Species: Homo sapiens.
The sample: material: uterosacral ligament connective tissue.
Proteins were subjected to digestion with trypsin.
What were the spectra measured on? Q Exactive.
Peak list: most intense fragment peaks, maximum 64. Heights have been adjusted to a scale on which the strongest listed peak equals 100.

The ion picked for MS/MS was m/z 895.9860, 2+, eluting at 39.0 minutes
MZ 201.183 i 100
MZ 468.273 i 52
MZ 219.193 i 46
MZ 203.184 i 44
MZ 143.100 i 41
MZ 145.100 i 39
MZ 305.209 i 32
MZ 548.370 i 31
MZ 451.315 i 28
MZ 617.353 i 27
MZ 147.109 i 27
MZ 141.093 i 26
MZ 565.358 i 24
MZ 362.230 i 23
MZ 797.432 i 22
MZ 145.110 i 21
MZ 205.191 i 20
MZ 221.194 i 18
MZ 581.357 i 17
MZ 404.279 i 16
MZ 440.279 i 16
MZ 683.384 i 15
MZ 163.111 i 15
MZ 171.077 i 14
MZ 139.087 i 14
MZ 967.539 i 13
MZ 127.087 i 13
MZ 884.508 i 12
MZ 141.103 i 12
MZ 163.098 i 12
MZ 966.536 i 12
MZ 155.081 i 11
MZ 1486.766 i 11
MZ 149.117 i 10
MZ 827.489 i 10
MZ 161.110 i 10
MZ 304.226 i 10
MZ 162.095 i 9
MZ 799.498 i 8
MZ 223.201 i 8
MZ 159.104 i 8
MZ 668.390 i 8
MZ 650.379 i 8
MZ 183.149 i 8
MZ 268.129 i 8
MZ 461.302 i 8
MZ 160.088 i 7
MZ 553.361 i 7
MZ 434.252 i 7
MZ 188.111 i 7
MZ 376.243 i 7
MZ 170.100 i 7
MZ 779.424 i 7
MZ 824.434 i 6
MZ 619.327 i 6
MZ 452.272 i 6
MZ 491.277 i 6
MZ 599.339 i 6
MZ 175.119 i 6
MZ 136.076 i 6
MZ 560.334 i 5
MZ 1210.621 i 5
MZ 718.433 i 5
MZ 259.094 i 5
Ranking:
1) (itraq8)-YLSEVASGDNK(itraq8) - confident
Mods: an iTRAQ 8-plex tag on the N-terminus and an iTRAQ 8-plex tag on K11 | Elemental formula: C64[13C]14H127N19[15N]2O26 | Calculated monoisotopic mass: 1789.9672 Da | Precursor mass error: -5.4 ppm | Share of listed intensity explained: 24% | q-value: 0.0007 | Protein: 14-3-3 protein beta/alpha (YWHAB, P31946) | Protein positions: 130-140 | Precursor neutral mass: 1789.957 Da | Order not fixed by the main ion series: V5-A6, S7-D9
Fragment matches: 451.315 y1+, 565.358 y2+, 824.434 y5+, 1210.621 y9+, 468.273 b1+, 581.357 b2+, 668.390 b3+, 797.432 b4+, 967.539 b6+, 650.379 b3-H2O+, 779.424 b4-H2O+, 440.279 a1+, 553.361 a2+, 136.076 imm. Y, 305.209 whole tag